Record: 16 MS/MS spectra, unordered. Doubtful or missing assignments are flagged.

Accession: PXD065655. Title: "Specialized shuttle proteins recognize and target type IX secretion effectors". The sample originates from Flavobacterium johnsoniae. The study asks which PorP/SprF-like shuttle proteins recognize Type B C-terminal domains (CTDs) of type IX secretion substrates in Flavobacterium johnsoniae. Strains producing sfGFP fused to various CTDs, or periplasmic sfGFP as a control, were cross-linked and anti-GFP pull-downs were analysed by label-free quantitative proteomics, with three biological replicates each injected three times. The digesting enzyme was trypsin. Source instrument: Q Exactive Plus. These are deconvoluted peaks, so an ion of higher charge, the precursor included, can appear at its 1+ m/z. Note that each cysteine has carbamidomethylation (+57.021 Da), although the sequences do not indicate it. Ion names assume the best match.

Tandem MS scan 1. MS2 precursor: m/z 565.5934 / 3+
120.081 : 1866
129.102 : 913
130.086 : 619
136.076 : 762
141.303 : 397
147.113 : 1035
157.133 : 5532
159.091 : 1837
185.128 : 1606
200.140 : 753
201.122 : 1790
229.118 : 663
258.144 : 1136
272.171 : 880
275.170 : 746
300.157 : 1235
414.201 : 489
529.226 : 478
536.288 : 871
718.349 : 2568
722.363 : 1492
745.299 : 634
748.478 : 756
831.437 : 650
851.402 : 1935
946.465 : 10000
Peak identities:
851.402,y6
120.081,imm F
159.091,imm W
722.363,y5
258.144,a3
147.113,y1
129.102,y1-18
536.288,y4
275.170,y2
745.299,b7
130.086,y1-17
414.201,b4
529.226,b5
Best match: N(+0.98)GLQDSEVEWNFQK - 95%
PTMs: deamidation on N1; Error: -0.0 ppm; Bonds covered: 8 of 13

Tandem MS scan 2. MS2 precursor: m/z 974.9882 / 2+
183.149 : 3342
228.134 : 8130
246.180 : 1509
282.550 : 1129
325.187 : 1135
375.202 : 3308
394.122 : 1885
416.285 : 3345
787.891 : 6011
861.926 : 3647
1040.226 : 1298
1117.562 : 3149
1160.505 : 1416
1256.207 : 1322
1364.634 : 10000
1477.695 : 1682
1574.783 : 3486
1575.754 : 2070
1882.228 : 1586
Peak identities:
1364.634,y12
228.134,b2
787.891,y14^2+
1574.783,y14
416.285,y4
375.202,b3
1117.562,y10
246.180,y2
Best match: LNFPISCSQIEEN(+0.98)GIVK - 90%
PTMs: deamidation on N13; Error: +0.3 ppm; Bonds covered: 6 of 16

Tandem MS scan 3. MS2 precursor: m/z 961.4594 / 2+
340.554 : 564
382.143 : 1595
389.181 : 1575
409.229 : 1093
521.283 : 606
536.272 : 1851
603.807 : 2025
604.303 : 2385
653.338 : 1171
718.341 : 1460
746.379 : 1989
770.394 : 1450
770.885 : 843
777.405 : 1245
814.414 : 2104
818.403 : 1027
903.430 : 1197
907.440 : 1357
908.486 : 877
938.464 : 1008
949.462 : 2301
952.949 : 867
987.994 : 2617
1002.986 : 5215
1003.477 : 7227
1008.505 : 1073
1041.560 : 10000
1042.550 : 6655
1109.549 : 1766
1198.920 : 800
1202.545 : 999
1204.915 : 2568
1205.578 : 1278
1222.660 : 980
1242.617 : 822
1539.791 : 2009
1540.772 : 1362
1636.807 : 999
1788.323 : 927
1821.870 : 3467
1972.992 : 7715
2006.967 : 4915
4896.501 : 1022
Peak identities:
1539.791,y14
1109.549,y10
382.143,b3
770.394,y14^2+
1008.505,y9
1222.660,y11
Best match: FM(+15.99)SPGYLTTGPGIYWSK selected as M+1 - 60%

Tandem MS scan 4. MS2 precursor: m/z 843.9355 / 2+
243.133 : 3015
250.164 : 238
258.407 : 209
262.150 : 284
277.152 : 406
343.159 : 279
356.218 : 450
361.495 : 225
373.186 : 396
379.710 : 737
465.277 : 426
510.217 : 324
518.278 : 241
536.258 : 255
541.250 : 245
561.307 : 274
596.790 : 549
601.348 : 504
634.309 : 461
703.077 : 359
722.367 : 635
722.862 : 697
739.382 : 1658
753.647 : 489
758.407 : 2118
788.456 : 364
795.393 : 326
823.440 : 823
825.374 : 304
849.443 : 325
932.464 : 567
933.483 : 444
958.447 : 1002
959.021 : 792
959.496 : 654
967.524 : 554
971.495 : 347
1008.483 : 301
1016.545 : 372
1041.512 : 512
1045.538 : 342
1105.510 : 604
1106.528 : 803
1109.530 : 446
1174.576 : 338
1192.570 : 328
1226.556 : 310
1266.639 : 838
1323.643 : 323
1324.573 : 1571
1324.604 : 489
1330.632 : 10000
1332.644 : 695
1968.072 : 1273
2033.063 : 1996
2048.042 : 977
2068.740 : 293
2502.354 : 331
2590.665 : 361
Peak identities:
1330.632,y11
243.133,b2
958.447,y8
1266.639,y11-64
722.862,y12^2+ isotope
722.367,y12^2+
1105.510,y9
356.218,b3
373.186,internal-PQF
1045.538,b9-18
795.393,y7
510.217,y4
Best match: IELPQFYTALSEM(+15.99)K selected as M+1 - 60%

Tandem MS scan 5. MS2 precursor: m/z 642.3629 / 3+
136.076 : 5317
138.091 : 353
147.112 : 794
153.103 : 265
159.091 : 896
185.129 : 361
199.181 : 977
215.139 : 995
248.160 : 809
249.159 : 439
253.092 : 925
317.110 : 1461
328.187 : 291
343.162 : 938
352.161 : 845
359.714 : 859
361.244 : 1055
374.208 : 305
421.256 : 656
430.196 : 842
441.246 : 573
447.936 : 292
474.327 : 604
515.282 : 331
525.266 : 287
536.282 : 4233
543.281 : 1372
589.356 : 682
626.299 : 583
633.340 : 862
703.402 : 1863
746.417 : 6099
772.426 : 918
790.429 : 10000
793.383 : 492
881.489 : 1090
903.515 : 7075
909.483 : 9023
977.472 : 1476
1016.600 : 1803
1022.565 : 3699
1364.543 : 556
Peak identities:
790.429,y7
909.483,b8
903.515,y8
746.417,b7
136.076,imm Y
536.282,b5
1022.565,b9
703.402,y6
1016.600,y9
317.110,internal-SND
881.489,a8
361.244,y3
215.139,internal-LT
343.162,internal-NDL
253.092,internal-HD
772.426,y7-18
633.340,b6
352.161,internal-VHD
430.196,internal-ISND
248.160,y2
147.112,y1
589.356,y5
421.256,b4
474.327,y4
185.129,b2
374.208,internal-PLY
Best match: AIVHDPLYIISNDLLTK - 99%
PTMs: none; Error: -0.0 ppm; Bonds covered: 14 of 16

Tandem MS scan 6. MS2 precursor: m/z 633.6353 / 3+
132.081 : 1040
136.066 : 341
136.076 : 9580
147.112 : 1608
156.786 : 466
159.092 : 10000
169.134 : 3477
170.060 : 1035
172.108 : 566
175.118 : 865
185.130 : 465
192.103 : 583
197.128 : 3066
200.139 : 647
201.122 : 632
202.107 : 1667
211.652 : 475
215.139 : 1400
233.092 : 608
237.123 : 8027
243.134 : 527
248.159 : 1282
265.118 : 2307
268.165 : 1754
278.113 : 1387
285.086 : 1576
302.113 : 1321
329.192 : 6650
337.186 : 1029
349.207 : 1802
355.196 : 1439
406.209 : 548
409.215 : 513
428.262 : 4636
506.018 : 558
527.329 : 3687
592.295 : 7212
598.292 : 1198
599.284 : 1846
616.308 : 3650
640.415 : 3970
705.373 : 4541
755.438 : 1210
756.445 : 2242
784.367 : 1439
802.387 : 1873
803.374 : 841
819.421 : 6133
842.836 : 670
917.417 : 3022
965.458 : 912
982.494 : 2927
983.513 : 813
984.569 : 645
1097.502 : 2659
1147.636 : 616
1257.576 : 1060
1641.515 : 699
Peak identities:
159.092,imm W
136.076,imm Y
592.295,y5
819.421,y7
705.373,y6
616.308,b6
169.134,a2
197.128,b2
917.417,b8
982.494,y8
1097.502,y9
802.387,b7
599.284,b6-17
349.207,y3
268.165,b3
147.112,y1
355.196,b4
784.367,b7-18
278.113,internal-YN
302.113,internal-WD
248.159,y2
598.292,b6-18
337.186,b4-18
965.458,y8-17
Best match: PVASFNWDYNINETTK - 99%
PTMs: none; Error: -0.3 ppm; Bonds covered: 12 of 15

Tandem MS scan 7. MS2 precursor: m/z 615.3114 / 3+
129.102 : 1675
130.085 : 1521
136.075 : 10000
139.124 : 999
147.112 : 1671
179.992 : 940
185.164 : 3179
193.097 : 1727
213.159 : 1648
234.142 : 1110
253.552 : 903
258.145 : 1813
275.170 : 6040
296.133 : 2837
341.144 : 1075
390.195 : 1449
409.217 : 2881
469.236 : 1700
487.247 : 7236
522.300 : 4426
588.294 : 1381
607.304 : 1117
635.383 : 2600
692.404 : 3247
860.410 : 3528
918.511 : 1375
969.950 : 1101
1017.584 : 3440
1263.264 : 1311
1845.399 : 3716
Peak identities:
136.075,imm Y
487.247,y4
275.170,y2
522.300,b5
860.410,y8
692.404,b7
409.217,b4
296.133,b3
635.383,b6
258.145,y2-17
469.236,y4-18
129.102,y1-18
147.112,y1
130.085,y1-17
390.195,y3
588.294,y5
341.144,internal-PN(+0.98)Q
Best match: ASHILIGYEGSQTPN(+0.98)QK - 98%
PTMs: deamidation on N15; Error: +0.6 ppm; Bonds covered: 11 of 16

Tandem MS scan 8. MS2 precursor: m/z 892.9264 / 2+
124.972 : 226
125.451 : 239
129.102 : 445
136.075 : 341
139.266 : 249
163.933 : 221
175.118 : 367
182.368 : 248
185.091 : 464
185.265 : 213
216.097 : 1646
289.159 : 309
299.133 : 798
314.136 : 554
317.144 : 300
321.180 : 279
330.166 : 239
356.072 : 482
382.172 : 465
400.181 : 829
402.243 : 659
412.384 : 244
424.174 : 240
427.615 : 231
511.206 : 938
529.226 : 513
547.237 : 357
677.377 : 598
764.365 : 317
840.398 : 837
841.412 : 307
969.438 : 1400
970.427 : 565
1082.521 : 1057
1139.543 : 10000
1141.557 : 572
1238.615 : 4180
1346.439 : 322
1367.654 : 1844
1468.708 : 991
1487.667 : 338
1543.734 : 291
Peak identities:
1139.543,y9
1238.615,y10
1367.654,y11
216.097,b2
969.438,y7
1082.521,y8
1468.708,y12
840.398,y6
400.181,b4-18
299.133,b3-18
402.243,y3
677.377,y5
529.226,b5-18
175.118,y1
547.237,b5
289.159,y2
317.144,b3
330.166,internal-TEV
Best match: TNTTEVGLEM(+31.99)QFLNR - 90%
PTMs: dioxidation on M10; Error: -1.6 ppm; Bonds covered: 12 of 14

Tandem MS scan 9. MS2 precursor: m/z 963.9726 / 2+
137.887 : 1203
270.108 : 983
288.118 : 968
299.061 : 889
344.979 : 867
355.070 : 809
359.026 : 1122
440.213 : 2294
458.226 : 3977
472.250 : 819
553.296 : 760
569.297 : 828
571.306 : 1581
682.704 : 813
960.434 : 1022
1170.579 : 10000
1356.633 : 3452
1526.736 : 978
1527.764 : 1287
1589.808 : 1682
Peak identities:
1170.579,y11
458.226,b5
1356.633,y13
440.213,b5-18
571.306,b6
960.434,y9
270.108,b3-18
1526.736,y15
288.118,b3
553.296,b6-18
Best match: (+42.01)-TSGLGIADPIATNDTPEGR - 30%

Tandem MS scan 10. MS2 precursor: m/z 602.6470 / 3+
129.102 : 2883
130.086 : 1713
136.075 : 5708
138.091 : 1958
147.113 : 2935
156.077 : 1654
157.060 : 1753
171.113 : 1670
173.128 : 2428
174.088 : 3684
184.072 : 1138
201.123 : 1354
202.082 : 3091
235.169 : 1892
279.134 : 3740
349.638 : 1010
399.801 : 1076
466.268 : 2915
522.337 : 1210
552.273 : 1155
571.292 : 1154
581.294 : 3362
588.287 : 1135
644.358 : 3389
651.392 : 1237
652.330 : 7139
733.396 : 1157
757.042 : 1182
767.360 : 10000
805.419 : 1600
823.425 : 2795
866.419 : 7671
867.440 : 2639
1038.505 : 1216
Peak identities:
767.360,y7
866.419,y8
652.330,y6
136.075,imm Y
581.294,y5
147.113,y1
466.268,y4
129.102,y1-18
823.425,b9-18
173.128,internal-TV-28
130.086,y1-17
171.113,b2
201.123,internal-TV
Best match: IGTPVGSQTVVDAN(+0.98)GYVK - 90%
PTMs: deamidation on N14; Error: -0.8 ppm; Bonds covered: 7 of 17

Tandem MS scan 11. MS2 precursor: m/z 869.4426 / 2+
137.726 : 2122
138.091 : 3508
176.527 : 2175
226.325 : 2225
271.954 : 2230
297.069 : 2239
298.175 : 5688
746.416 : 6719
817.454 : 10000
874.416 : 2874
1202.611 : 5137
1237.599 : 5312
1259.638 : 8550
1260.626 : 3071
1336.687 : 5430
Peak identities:
817.454,y8
1259.638,y13
746.416,y7
298.175,b3-18
1202.611,y12
Best match: LTTYGGDNVASNSGILR - 90%
PTMs: none; Error: +0.8 ppm; Bonds covered: 4 of 16

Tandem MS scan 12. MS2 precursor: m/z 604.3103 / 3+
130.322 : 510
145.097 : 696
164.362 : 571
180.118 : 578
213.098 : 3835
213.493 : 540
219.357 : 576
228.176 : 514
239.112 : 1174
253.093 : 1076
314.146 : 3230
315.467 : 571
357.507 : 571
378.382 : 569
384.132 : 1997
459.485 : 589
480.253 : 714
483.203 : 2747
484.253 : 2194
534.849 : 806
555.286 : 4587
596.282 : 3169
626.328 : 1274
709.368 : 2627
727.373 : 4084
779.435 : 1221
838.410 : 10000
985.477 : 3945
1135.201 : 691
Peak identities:
838.410,b7
555.286,y6
727.373,y8
985.477,b8
213.098,y2
314.146,y3
596.282,b5
483.203,b4
709.368,b6
484.253,y5
384.132,b3
626.328,y7
239.112,internal-TH
253.093,b2
Best match: DHMVLLEFVTAAGITHG - 99%
PTMs: none; Error: +0.4 ppm; Bonds covered: 13 of 16

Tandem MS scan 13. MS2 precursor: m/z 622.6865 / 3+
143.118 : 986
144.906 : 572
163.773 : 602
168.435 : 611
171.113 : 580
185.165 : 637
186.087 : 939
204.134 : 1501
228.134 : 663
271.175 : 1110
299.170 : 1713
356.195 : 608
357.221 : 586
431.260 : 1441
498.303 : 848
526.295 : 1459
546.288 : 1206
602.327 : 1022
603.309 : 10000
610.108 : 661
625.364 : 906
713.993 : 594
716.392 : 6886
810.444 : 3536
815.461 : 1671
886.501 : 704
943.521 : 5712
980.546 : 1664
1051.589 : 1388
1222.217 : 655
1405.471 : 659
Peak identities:
603.309,y6
716.392,y7
943.521,y10
810.444,b11
299.170,b4
815.461,y8
980.546,b13
204.134,y2
526.295,b7
431.260,y4
1051.589,b14
546.288,y5
271.175,a4
143.118,internal-GI-28
186.087,b3
498.303,a7
886.501,y9
228.134,internal-NL
356.195,b5
171.113,internal-GI
Best match: GAGIGAVAGGVIGAVLGN(+0.98)NLGK - 95%
PTMs: deamidation on N18; Error: +0.3 ppm; Bonds covered: 13 of 21

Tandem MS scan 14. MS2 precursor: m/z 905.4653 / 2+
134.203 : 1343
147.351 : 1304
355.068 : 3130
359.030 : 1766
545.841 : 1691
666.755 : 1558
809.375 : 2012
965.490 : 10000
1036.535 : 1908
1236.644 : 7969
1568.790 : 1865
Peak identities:
965.490,y9
1236.644,y12
1036.535,y10
Best match: TSNSAIISAPGDYSVTVK - 60%

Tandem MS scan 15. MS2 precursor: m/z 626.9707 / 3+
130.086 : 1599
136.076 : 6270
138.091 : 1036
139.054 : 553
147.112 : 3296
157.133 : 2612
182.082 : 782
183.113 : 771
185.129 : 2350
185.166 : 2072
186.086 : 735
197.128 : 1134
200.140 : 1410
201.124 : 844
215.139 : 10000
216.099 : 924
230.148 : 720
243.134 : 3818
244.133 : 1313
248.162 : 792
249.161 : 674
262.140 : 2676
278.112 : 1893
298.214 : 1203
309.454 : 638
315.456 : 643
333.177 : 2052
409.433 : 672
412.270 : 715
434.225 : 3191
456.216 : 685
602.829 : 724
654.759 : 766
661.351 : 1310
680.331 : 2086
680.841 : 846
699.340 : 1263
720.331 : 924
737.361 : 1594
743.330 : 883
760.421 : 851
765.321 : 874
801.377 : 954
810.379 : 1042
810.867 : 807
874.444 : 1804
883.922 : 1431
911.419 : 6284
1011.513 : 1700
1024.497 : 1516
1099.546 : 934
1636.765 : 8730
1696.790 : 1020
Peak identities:
911.419,y8
147.112,y1
262.140,y2
130.086,y1-17
1024.497,b10
200.140,b2
244.133,y2-18
183.113,b2-17
456.216,y8^2+
Best match: KATFFDVSAGMVFNTDK selected as M+1 - 35%; else GINPETKAEAWSFDADK - 15%; else KATFFDVSAGMVFN(+0.98)TDK - 10%

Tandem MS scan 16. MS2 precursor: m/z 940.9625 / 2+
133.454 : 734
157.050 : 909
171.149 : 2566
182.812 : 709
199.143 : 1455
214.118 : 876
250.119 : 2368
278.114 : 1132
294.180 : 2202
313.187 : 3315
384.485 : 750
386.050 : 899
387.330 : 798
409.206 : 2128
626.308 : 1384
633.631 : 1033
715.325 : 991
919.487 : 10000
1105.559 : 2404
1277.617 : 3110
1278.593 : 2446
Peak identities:
919.487,y8
313.187,b3
1277.617,y11
171.149,a2
1105.559,y9
250.119,internal-NY-28
294.180,y2
409.206,y3
199.143,b2
626.308,internal-PQTAID
278.114,internal-NY
214.118,internal-VN
Best match: VVNYQGDWPQTAIDFK - 90%
PTMs: none; Error: -0.0 ppm; Bonds covered: 7 of 15